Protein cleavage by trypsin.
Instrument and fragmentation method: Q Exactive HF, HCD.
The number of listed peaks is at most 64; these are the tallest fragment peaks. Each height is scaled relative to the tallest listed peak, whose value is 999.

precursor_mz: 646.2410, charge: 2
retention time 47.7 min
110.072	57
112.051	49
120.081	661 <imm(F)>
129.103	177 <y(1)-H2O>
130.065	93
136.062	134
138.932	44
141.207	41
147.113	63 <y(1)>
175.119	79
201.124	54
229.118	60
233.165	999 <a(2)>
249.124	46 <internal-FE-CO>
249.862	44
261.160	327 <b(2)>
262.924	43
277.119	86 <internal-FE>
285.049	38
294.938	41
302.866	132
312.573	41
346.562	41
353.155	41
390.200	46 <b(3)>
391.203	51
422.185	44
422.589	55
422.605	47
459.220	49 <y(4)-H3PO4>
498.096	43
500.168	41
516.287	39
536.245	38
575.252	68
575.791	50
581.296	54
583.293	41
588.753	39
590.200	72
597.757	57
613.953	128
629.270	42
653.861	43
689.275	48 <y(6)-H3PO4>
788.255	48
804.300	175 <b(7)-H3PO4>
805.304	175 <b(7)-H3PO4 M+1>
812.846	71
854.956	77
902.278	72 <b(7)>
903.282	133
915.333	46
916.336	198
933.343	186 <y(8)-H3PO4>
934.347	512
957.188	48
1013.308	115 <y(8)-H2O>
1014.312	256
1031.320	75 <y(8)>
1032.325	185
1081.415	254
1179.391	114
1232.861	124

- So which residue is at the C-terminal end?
  The residue is lysine (K).

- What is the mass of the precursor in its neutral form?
  1290.467 Da. Working: subtract the proton mass 1.00728 from the m/z, then multiply by 2.

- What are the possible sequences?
  LFEDDDS[Phospho]NEK (near certain, 99%)

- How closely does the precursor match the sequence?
  By calculation the m/z is 646.2399, which means an error of +1.7 ppm.

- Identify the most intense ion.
  That's a(2) at m/z 233.165, in other words the first 2 residues (LF), charge 1+, minus CO.

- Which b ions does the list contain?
  b2, b3 and b7.

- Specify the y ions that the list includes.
  y1 and y8.